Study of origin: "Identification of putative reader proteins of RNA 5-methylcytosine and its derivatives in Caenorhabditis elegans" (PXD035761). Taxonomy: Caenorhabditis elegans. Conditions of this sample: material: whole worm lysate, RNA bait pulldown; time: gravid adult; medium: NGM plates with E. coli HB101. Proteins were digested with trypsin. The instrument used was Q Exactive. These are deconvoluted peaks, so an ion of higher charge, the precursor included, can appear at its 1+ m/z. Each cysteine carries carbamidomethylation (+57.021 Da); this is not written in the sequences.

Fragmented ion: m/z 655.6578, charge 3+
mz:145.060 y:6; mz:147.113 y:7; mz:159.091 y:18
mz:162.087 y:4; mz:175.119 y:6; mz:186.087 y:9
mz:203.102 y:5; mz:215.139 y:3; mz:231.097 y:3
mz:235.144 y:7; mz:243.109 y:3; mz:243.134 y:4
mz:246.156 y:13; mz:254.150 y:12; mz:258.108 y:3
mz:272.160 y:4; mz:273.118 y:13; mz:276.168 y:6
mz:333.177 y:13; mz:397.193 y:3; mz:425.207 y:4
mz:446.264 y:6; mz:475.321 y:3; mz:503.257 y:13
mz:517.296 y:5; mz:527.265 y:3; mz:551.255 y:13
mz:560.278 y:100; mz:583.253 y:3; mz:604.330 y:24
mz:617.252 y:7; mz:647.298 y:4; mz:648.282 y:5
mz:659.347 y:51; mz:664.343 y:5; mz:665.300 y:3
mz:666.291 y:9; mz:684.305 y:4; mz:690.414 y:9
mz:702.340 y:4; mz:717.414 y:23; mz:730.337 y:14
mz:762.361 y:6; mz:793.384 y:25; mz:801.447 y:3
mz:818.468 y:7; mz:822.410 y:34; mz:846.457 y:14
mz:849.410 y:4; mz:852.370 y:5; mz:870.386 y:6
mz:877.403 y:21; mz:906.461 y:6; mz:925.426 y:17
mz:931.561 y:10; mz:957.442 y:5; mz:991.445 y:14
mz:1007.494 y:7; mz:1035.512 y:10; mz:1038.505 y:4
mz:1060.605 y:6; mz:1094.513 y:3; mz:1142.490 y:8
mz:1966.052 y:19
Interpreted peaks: y1 147.11 | a2 203.10 | b2 231.10 | int ISA-H2O 254.15 | int ISA 272.16 | y3 333.18 | y4 446.26 | y5 517.30 | b9-H2O++ 551.26 | y6 604.33 | b5 617.25 | a6 702.34 | y7 717.41 | b6 730.34 | y8 846.46 | a7 849.41 | b7 877.40 | b8 991.45
Peptide call: TEDRDLFNQEISAIGEK - 99%
Chemical formula: C83H133N23O32
Calculated mass: 1963.9487 Da
Precursor error: +1.5 ppm
Protein match: Multifunctional protein pyr-1 (pyr-1, Q18990)
Location: 509-525
Taxon: Caenorhabditis elegans
Precursor neutral mass: 1963.952 Da